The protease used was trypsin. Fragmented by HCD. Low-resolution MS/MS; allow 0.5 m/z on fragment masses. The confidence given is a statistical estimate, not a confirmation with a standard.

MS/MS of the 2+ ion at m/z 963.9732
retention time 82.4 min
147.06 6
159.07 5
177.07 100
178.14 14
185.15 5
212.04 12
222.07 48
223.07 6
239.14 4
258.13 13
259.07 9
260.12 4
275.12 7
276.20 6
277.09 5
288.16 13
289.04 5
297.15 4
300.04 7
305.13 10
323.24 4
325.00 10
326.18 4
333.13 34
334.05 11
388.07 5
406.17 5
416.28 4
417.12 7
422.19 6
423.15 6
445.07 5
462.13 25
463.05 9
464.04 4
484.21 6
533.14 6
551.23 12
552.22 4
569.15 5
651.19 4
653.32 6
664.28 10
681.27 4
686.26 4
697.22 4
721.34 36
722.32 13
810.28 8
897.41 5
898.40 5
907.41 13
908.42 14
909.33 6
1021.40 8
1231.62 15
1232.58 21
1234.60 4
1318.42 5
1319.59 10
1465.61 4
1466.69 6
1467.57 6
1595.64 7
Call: (+57.02)-FQEFSPNLWGLEFQK
Probability correct: 70%
Peak assignments:
147.06 y1
275.12 y2
422.19 y3
551.23 y4
664.28 y5
721.34 y6
907.41 y7
1231.62 y10
1465.61 y12
333.13 b2
462.13 b3
258.13 y2-NH3
533.14 y4-H2O
445.07 b3-NH3
177.07 a1
305.13 a2
159.07 Imm-W
463.05 b3 iso1
552.22 y4 iso1
722.32 y6 iso1